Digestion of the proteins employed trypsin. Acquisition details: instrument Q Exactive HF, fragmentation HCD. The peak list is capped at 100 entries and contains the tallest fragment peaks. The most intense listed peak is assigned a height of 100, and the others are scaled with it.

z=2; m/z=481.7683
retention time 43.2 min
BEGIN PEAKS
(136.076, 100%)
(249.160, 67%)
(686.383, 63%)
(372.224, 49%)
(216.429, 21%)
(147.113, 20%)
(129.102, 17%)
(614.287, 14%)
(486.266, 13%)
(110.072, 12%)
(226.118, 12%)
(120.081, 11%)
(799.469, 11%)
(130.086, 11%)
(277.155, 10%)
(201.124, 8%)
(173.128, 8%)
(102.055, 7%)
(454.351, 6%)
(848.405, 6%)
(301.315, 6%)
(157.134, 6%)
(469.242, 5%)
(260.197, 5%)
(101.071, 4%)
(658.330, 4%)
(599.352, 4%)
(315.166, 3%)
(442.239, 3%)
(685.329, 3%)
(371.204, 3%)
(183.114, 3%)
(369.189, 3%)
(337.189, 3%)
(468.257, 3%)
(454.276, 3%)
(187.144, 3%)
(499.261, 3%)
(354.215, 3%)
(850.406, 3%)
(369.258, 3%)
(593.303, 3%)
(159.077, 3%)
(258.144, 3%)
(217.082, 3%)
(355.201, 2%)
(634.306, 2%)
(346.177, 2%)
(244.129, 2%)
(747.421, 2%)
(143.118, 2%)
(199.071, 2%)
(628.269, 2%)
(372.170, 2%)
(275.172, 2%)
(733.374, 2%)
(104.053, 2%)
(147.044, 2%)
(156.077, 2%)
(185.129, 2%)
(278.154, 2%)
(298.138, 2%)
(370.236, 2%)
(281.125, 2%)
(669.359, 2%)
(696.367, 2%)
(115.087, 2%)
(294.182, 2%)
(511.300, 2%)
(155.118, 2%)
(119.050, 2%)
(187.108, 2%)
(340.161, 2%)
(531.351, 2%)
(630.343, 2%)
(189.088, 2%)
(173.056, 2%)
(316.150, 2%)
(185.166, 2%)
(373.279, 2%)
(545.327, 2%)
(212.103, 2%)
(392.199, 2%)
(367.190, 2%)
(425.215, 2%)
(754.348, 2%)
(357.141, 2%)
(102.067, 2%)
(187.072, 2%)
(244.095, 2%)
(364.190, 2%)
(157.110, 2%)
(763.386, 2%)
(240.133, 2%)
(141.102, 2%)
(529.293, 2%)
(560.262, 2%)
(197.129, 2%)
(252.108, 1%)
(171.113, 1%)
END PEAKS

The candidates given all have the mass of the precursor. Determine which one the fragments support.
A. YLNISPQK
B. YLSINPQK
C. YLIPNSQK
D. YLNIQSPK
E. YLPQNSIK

It is B, YLSINPQK.

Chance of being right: 0.99
Assignments: imm. Q = 101.071; y1-H2O = 129.102; y1-NH3 = 130.086; imm. Y = 136.076; y1 = 147.113; internal LS-CO = 173.128; internal LS-H2O = 183.114; internal LS = 201.124; internal NP = 212.103; internal PQ = 226.118; a2 = 249.160; y2-NH3 = 258.144; y2 = 275.172; b2 = 277.155; internal SIN = 315.166; internal NPQ = 340.161; b3-H2O = 346.177; y3-H2O = 354.215; y3-NH3 = 355.201; b3 = 364.190; y3 = 372.224; y4-H2O = 468.257; y4-NH3 = 469.242; y4 = 486.266; y5 = 599.352; y6-NH3 = 669.359; y6 = 686.383; y7 = 799.469